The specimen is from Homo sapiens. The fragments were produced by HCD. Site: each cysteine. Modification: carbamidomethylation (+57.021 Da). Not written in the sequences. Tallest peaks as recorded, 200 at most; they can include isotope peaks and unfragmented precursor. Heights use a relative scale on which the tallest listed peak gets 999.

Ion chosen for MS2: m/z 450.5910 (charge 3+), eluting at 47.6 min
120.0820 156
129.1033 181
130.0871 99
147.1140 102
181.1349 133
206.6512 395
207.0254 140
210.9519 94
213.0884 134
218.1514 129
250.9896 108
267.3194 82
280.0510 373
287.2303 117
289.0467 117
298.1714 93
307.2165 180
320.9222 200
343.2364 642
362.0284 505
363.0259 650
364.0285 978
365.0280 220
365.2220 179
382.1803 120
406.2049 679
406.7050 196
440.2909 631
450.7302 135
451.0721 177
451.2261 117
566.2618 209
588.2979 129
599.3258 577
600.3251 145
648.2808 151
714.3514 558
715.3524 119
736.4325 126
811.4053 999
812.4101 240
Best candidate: KLTPVPDSFFAK
Estimated probability: 0.99
Intensity explained: 52%; Precursor neutral mass: 1348.751 Da; Residues the ladder does not order: K1-T3, S8-F9
Peak labels: 147.1140 (y1), 218.1514 (y2), 365.2220 (y3), 599.3258 (y5), 714.3514 (y6), 811.4053 (y7), 406.2049 (y7^2+), 343.2364 (b3), 440.2909 (b4), 129.1033 (y1-18), 130.0871 (y1-17), 213.0884 (int PD), 382.1803 (int SFF), 120.0820 (imm F), 406.7050 (y7^2+ 13C), 600.3251 (y5 13C), 715.3524 (y6 13C), 812.4101 (y7 13C)